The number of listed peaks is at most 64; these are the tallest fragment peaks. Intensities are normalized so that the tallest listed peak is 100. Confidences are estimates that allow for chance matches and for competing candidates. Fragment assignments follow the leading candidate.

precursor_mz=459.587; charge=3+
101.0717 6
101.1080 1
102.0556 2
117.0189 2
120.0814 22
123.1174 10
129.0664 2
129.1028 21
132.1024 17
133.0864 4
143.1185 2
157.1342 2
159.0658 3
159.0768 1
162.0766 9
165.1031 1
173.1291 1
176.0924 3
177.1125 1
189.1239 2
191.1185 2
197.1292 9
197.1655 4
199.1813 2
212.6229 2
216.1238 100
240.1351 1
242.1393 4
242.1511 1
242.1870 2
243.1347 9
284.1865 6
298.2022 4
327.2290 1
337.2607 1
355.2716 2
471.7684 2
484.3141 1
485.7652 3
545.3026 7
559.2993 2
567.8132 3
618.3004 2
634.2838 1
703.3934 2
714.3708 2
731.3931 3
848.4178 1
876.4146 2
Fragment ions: imm. Q 101.0717, a1 101.1080, imm. E 102.0556, imm. F 120.0814, y1 132.1024, y2-H2O 242.1511, b2 242.1870, y2-NH3 243.1347, b3-H2O 337.2607, b3 355.2716, b4 484.3141, b9(2+) 485.7652, b10(2+) 559.2993, b6 714.3708, y8-NH3 876.4146
Rank 1: KILEDDKGAFQL - 99%
Molecular formula: C62H101N15O20; Monoisotopic mass: 1375.7347 Da; Explained intensity: 25%; Bond coverage: 7 of 11; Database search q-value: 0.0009; Species: Homo sapiens; Measured neutral mass: 1375.739 Da; Order not fixed by the main ion series: K1-I2, K7-A9

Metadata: The origin of the sample is Homo sapiens. The study examines how knocking out single genes of the HLA class I antigen processing and presentation machinery (B2M, TAP1, TAP2, TAPBP, IRF2, PDIA3, ERAP1, GANAB, SPPL3, CANX, CALR) in isogenic HAP1 cells changes the presented immunopeptidome compared with wild type cells. Three biological replicates per clone were immunoprecipitated for HLA-I peptides and measured by DDA and DIA, alongside shotgun proteomics. The peptides were measured without protease digestion. The measurements used Q Exactive HF as the mass spectrometer and HCD for fragmentation.